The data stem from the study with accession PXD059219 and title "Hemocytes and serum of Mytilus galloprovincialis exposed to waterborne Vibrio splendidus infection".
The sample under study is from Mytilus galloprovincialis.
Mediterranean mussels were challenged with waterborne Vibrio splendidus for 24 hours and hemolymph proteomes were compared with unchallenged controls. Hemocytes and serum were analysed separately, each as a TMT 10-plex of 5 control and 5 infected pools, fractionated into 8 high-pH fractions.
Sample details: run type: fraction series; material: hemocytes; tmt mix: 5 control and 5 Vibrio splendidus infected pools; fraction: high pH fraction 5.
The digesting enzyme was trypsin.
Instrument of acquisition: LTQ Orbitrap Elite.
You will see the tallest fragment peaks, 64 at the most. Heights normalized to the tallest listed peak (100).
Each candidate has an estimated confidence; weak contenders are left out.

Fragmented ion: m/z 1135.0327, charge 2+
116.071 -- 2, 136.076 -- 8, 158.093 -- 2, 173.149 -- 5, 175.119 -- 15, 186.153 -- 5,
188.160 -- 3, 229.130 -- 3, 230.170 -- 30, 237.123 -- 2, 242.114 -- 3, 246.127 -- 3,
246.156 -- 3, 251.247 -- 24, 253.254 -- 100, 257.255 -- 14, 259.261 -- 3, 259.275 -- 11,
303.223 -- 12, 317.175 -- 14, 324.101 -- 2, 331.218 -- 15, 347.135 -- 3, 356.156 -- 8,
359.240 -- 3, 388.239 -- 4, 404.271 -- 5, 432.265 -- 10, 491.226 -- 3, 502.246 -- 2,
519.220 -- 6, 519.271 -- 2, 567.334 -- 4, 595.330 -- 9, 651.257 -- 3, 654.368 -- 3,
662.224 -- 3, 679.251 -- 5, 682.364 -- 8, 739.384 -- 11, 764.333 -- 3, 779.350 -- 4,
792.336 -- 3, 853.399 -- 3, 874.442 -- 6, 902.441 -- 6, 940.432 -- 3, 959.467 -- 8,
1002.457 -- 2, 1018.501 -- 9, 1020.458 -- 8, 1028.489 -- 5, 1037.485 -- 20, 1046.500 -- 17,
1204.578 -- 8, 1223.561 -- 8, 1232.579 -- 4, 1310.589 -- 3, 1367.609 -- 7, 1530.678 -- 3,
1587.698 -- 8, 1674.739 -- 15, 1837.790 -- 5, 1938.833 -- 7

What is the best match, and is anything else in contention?
(+229.16)-TTYSGYGSWPSGNYC(+57.02)IAR
Match probability: 99%

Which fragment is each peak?
immonium Y 136.076; y1-NH3+ 158.093; y1+ 175.119; y2-NH3+ 229.130; cleaved tag 230.170; internal PSG 242.114; y2+ 246.156; a1+ 303.223; internal YC(+57.02) 324.101; b1+ 331.218; internal PSGN 356.156; y3+ 359.240; a2+ 404.271; b2+ 432.265; y4-NH3+ 502.246; internal PSGNY 519.220; y4+ 519.271; a3+ 567.334; b3+ 595.330; a4+ 654.368; internal PSGNYC(+57.02) 679.251; b4+ 682.364; b5+ 739.384; y6-NH3+ 779.350; y7+ 853.399; b6+ 902.441; y8+ 940.432; b7+ 959.467; a8+ 1018.501; y9-NH3+ 1020.458; b8-H2O+ 1028.489; y9+ 1037.485; b8+ 1046.500; a9+ 1204.578; y10+ 1223.561; b9+ 1232.579; y11+ 1310.589; y12+ 1367.609; y13+ 1530.678; y15+ 1674.739; y16+ 1837.790; y17+ 1938.833

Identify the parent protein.
Nacre apextrin-like protein 1 (A0A0K0PV08), residues 80 to 97.